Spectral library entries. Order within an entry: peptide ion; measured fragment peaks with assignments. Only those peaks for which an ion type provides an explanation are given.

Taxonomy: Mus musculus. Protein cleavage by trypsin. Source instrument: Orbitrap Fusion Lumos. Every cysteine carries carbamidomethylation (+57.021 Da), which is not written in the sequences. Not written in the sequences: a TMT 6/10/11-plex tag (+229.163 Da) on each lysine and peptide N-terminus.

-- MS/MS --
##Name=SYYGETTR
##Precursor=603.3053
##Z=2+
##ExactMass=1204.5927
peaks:
230.170 <100.0> <tag ion>;
175.119 <66.1> <y1>;
158.093 <24.9> <y1-NH3>;
136.076 <23.8> <Y immonium>;
480.266 <23.6> <b2>;
829.394 <22.6> <b5>;
700.351 <22.4> <b4>;
643.328 <18.1> <b3>;
317.202 <17.6> <b1>;
377.215 <13.0> <y3>;
801.397 <12.0> <a5>;
259.141 <11.4> <y2-NH3>;
452.272 <8.0> <a2>;
289.207 <7.6> <a1>;
594.301 <7.5> <precursor-H2O++>;
912.430 <7.4> <b6-H2O>;
889.399 <6.7> <y7>;
563.278 <6.4> <y5>;
615.334 <6.0> <a3>;
350.134 <6.0> <internal-YGE>;
726.340 <5.0> <y6>
Match confidence: firm

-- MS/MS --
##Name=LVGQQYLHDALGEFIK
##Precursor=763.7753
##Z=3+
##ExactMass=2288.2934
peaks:
230.171 <100.0> <tag ion>;
755.462 <91.9> <b5>;
918.525 <87.8> <b6>;
376.277 <78.0> <y1>;
136.076 <76.0> <Y immonium>;
627.404 <58.3> <b4>;
253.094 <49.7> <internal-HD>;
1031.610 <43.8> <b7>;
442.323 <40.2> <b2>;
343.255 <39.1> <b1>;
822.493 <37.8> <y5>;
642.352 <37.1> <b9++>;
636.429 <34.4> <y3>;
499.345 <28.7> <b3>;
489.360 <26.6> <y2>;
120.081 <26.4> <F immonium>;
890.531 <25.8> <a6>;
727.468 <20.7> <a5>;
315.260 <19.0> <a1>;
324.131 <18.3> <internal-HDA>;
935.575 <15.7> <y6>;
1006.614 <15.7> <y7>;
1122.643 <15.4> <y8 isotope>;
1121.641 <13.6> <y8>;
765.471 <12.8> <y4>;
366.178 <10.7> <internal-LHD>;
599.408 <9.9> <a4>;
251.151 <9.9> <internal-LH>;
1004.631 <9.5> <a7 isotope>;
414.328 <8.3> <a2>;
1003.622 <8.2> <a7>;
678.373 <7.7> <b10++ isotope>;
186.088 <6.9> <internal-GQ>;
223.155 <6.4> <internal-LH-CO>;
677.872 <6.3> <b10++>;
334.141 <6.2> <internal-GEF>;
584.839 <5.9> <b8++>;
437.215 <5.5> <internal-LHDA>;
901.503 <4.9> <b6-NH3>;
185.129 <4.9> <internal-AL>
Match confidence: firm

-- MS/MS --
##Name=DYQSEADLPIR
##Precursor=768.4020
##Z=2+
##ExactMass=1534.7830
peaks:
498.341 <100.0> <y4>;
1038.458 <63.9> <b7>;
175.119 <46.1> <y1>;
345.198 <40.9> <b1>;
136.076 <31.8> <Y immonium>;
368.230 <30.2> <y3-NH3>;
230.171 <30.0> <tag ion>;
636.320 <20.2> <b3>;
852.394 <16.8> <b5>;
183.150 <15.6> <internal-LP-CO>;
385.257 <15.4> <y3>;
508.261 <15.1> <b2>;
1191.599 <14.2> <y10>;
211.145 <14.0> <internal-LP>;
480.266 <13.0> <a2>;
271.177 <9.3> <y2-NH3>;
684.405 <8.4> <y6>;
723.353 <8.3> <b4>;
824.397 <8.0> <a5>;
608.325 <7.4> <a3>;
923.431 <6.8> <b6>;
481.314 <6.5> <y4-NH3>;
158.093 <6.3> <y1-NH3>;
900.479 <5.7> <y8>;
217.082 <5.0> <internal-SE>;
403.146 <4.4> <internal-SEAD>;
1151.542 <4.4> <b8>;
813.449 <4.2> <y7>;
292.130 <4.0> <internal-YQ>;
1021.430 <3.7> <b7-NH3>;
1020.447 <3.6> <b7-H2O>;
288.203 <3.3> <y2>;
1028.538 <3.1> <y9>
Match confidence: firm

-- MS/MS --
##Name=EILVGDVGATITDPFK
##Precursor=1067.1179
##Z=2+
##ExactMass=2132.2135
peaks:
230.171 <100.0> <tag ion>;
620.398 <92.2> <y3>;
359.213 <63.7> <b1>;
472.297 <58.9> <b2>;
376.276 <58.6> <y1>;
585.382 <54.0> <b3>;
856.499 <38.4> <b6>;
331.219 <34.9> <a1>;
444.302 <21.4> <a2>;
684.449 <18.0> <b4>;
230.114 <11.6> <internal-GAT>;
1012.587 <10.7> <b8>;
215.139 <9.5> <internal-TI>;
523.344 <9.3> <y2>;
557.388 <7.9> <a3>;
120.081 <7.7> <F immonium>;
741.476 <7.0> <b5>;
955.567 <6.2> <b7>;
197.129 <6.2> <internal-TI-H2O>;
213.087 <6.0> <internal-DP>;
1083.634 <6.0> <b9>;
329.182 <5.7> <internal-VGAT>;
506.320 <5.7> <y2-NH3>;
656.454 <5.3> <a4>
Match confidence: firm